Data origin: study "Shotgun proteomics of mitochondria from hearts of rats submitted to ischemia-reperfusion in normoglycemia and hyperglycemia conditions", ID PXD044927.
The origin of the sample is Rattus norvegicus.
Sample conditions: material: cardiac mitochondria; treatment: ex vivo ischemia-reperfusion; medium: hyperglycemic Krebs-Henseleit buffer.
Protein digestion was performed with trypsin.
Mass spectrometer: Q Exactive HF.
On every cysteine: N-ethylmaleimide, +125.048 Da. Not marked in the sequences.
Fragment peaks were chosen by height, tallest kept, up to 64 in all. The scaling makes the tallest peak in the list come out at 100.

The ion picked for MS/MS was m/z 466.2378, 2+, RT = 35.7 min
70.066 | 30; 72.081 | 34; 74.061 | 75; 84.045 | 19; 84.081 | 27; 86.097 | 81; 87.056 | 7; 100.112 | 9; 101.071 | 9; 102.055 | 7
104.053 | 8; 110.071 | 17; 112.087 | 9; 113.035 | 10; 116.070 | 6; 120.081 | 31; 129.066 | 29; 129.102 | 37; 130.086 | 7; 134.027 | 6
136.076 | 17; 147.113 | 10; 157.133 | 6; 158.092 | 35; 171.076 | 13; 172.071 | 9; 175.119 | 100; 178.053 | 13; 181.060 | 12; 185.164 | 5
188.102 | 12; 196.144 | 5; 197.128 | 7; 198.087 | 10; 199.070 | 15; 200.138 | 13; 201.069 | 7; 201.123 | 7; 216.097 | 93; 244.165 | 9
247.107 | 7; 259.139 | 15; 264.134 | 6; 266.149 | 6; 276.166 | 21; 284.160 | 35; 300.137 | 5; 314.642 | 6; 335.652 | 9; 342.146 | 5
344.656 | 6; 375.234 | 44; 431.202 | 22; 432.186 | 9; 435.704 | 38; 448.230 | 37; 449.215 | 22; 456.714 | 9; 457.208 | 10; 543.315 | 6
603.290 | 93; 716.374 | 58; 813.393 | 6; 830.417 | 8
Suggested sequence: TNICVTR (high)
Mods: only the fixed ones
Calculated monoisotopic mass: 930.4593 Da
Precursor error: +1.9 ppm
Explained intensity: 54%
Bonds covered: 6 of 6
From protein: Long-chain specific acyl-CoA dehydrogenase, mitochondrial (Acadl, P15650)
Protein positions: 339-345
Measured neutral mass: 930.461 Da
Residues the ladder does not order: none
Fragment ions:
- immonium V, 72.081
- a1, 74.061
- immonium L/I, 86.097
- immonium N, 87.056
- immonium R-NH3, 112.087
- y1-NH3, 158.092
- y1, 175.119
- a2, 188.102
- b2-H2O, 198.087
- b2-NH3, 199.070
- internal-VT, 201.123
- b2, 216.097
- y2-NH3, 259.139
- y2, 276.166
- internal-IC, 342.146
- y3, 375.234
- y4, 603.290
- y5, 716.374
- y6-NH3, 813.393
- y6, 830.417